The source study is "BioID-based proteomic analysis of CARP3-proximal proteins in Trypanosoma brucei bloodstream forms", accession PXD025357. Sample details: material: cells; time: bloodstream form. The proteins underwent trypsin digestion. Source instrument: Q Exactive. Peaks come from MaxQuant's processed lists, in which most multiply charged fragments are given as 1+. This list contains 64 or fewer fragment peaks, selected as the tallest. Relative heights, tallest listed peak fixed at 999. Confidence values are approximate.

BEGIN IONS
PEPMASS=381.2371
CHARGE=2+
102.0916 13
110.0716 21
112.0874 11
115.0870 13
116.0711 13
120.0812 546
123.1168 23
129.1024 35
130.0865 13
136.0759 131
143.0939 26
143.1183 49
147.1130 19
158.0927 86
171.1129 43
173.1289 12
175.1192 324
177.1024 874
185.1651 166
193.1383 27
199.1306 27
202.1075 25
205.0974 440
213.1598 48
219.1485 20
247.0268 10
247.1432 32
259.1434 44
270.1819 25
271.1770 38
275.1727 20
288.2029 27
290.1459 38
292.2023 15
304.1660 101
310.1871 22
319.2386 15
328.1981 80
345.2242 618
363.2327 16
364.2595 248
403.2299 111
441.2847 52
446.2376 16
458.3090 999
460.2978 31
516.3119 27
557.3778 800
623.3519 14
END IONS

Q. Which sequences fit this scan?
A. GFVIGIR
Match confidence: 0.98

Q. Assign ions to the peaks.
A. 458.3090 y4, 177.1024 a2, 557.3778 y5, 345.2242 y3, 120.0812 imm(F), 205.0974 b2, 175.1192 y1, 185.1651 internal VI-CO, 304.1660 b3, 158.0927 y1-NH3, 328.1981 y3-NH3, 441.2847 y4-NH3, 143.1183 internal IG-CO, 213.1598 internal VI, 171.1129 internal IG, 271.1770 y2-NH3, 247.1432 internal FV, 288.2029 y2, 270.1819 internal VIG, 219.1485 internal FV-CO, 112.0874 imm(R-NH3)

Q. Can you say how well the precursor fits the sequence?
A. m/z calculated: 381.2371. Resulting error: +0.1 ppm.

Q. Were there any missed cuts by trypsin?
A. No site was missed.

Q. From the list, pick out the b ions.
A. b2 and b3.